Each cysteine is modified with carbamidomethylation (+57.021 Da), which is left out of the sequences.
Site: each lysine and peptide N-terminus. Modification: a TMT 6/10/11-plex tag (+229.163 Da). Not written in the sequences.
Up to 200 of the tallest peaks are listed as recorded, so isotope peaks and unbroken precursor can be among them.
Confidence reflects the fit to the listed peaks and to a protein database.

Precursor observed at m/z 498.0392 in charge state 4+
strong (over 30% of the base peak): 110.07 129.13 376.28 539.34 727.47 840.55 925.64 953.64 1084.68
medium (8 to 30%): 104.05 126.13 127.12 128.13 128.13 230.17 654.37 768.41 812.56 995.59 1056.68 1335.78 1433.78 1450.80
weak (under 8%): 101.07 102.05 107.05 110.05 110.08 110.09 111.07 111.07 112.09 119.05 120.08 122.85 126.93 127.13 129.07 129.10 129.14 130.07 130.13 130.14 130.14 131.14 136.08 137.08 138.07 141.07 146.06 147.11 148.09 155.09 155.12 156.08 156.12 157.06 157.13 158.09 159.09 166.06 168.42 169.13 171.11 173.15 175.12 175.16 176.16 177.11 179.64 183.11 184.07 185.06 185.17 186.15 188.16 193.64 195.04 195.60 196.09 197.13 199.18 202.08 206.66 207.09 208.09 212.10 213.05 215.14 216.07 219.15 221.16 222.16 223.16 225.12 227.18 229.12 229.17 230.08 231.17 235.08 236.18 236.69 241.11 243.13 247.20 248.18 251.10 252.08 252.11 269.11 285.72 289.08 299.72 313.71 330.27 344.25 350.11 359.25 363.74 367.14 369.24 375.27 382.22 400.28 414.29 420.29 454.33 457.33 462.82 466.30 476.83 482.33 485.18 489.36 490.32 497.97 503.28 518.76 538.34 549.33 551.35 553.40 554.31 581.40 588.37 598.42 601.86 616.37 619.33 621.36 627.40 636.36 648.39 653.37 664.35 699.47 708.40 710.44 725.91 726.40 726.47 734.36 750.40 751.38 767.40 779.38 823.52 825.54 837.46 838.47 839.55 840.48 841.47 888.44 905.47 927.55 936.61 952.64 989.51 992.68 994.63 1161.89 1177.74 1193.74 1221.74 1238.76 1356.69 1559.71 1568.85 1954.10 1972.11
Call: RLVELLMHNDYK
Reliability: 0.99
Mods: only the fixed ones; Chemical formula: C84[13C]8H151N21[15N]2O23S; Monoisotopic mass: 1988.1283 Da; Mass error: -0.3 ppm; Bonds covered: 10 of 11; Neutral mass: 1988.128 Da; Order taken from the database: L2-V3
Annotation:
102.05 immonium E
104.05 immonium M
110.07 immonium H
112.09 immonium R-NH3
126.13 reporter ion
127.12 reporter ion
127.13 reporter ion
128.13 reporter ion
128.13 reporter ion
129.13 reporter ion
129.14 reporter ion
130.13 reporter ion
130.14 reporter ion
130.14 reporter ion
131.14 reporter ion
136.08 immonium Y
137.08 immonium Y+i
193.64 b1²⁺
199.18 internal LL-CO
202.08 internal ND-CO
215.14 internal EL-CO
225.12 internal EL-H2O
227.18 internal LL
229.12 internal VE
230.08 internal ND
230.17 tag ion
231.17 tag ion+i
241.11 internal MH-CO
243.13 internal EL
252.11 internal HN
269.11 internal MH
299.72 b3²⁺
359.25 y1-NH3
367.14 internal HND
376.28 y1
482.33 b2-NH3
518.76 y6²⁺
539.34 y2
581.40 b3-NH3
598.42 b3
636.36 y3-H2O
654.37 y3
699.47 a4
710.44 b4-NH3
725.91 b10²⁺
726.40 b10²⁺+i
727.47 b4
750.40 y4-H2O
751.38 y4-NH3
768.41 y4
812.56 a5
823.52 b5-NH3
840.55 b5
888.44 y5-NH3
905.47 y5
925.64 a6
936.61 b6-NH3
953.64 b6
1056.68 a7
1084.68 b7
1193.74 a8
1221.74 b8
1335.78 b9
1433.78 b10-NH3
1450.80 b10

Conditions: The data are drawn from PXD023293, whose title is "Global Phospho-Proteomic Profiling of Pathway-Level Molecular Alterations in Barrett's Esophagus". The sample originates from Homo sapiens. Experimental condition: material: esophageal biopsy; multiplexed: Barrett's esophagus, paired adjacent normal and non-Barrett's control biopsies. For digestion, trypsin was used. Instrument of acquisition: Q Exactive HF-X. Fragment m/z values are singly charged equivalents where a charge could be assigned, and as recorded otherwise.